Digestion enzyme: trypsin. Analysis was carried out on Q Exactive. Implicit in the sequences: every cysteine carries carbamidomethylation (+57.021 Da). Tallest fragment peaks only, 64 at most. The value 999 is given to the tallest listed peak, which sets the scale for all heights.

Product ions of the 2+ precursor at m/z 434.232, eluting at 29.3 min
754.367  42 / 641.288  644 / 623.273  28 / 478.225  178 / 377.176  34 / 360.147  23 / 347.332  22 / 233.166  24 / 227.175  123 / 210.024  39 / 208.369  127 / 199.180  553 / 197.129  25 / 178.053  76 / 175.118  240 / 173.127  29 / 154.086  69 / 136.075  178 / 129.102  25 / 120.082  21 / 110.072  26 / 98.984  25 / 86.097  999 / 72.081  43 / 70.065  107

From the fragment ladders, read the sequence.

The neutral mass calculated from the precursor m/z 434.232 and charge 2+ is 866.449 Da.

The y series goes from the C-terminus, and its starting value is water plus a proton (19.018):
y1 175.118: +156.100 = R
y3 377.176: +202.058 = possibly A + M, or D + S
y4 478.225: +101.049 = T
y5 641.288: +163.063 = Y
y6 754.367: +113.079 = L/I
Last y ion to MH+: 113.09 = L/I

Partial sequence: LLYT[gap 202.058]R. L is written for L/I.

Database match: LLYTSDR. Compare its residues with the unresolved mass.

Gap 202.058 -> SD (202.059)
The whole peptide comes to 866.450 Da, against 866.449 measured.

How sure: firm, 99%
Peak labels:
| m/z | ion |
|---|---|
| 86.097 | immonium L/I |
| 641.288 | y5+ |
| 199.180 | a2+ |
| 175.118 | y1+ |
| 478.225 | y4+ |
| 136.075 | immonium Y |
| 227.175 | b2+ |
| 754.367 | y6+ |
| 377.176 | y3+ |
| 623.273 | y5-H2O+ |
| 360.147 | y3-NH3+ |